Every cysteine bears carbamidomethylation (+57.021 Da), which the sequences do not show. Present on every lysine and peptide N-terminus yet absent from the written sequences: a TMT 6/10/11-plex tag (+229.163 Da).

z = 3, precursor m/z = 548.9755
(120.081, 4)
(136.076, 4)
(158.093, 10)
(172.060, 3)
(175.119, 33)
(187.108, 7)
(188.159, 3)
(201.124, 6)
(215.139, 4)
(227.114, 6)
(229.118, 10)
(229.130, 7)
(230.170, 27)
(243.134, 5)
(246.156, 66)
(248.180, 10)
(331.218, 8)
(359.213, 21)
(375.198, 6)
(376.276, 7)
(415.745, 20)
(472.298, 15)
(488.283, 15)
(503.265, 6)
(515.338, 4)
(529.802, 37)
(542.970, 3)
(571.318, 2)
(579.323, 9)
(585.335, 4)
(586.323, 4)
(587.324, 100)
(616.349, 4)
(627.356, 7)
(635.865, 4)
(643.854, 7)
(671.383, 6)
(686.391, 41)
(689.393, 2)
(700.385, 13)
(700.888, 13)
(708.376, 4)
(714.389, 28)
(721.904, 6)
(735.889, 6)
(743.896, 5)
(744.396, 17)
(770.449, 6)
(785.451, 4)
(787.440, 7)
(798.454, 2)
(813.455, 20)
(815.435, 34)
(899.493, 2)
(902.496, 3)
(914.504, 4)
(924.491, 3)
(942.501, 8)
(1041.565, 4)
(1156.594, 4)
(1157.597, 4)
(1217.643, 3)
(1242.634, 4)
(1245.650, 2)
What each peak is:
b3+	587.324
y2+	246.156
b4+	686.391
y9++	529.802
b5+	815.435
y1+	175.119
y6-NH3+	714.389
tag ion	230.170
b1+	359.213
y7++	415.745
y7-NH3+	813.455
b2+	472.298
y4+	488.283
b10++ isotope	700.888
b10++	700.385
y1-NH3+	158.093
int(LD)	229.118
b8++	579.323
y8-NH3+	942.501
a1+	331.218
y2-NH3+	229.130
y11++	643.854
a5+	787.440
int(VS)	187.108
y5-NH3+	627.356
int(LD-CO)	201.124
y3+	375.198
int(LE)	243.134
y10-NH3+ isotope	1157.597
int(LE-CO)	215.139
y10-NH3+	1156.594
y9-NH3+	1041.565
b9++	635.865
b6+	914.504
precursor-H2O+++	542.970
Rank 1: ELDVEVSRLEAR
ID confidence: 99%
Mods: only the fixed ones
Molecular formula: C67[13C]4H122N19[15N]O24
Monoisotopic mass: 1643.9045 Da
Explained intensity: 81%
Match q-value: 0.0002
Source protein: Periplakin (PPL, O60437)
Measured neutral mass: 1643.905 Da

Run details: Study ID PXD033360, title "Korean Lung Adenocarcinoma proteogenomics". The analysed material came from Homo sapiens. Recorded for this sample: material: lung tissue; clinical group: never-smoker lung adenocarcinoma without EGFR or ALK alteration; extract: tryptic peptides, high-pH reversed-phase fraction, global proteome; fraction: 19. The protease here was trypsin. Mass spectrometer: Q Exactive. Fragmentation method: HCD.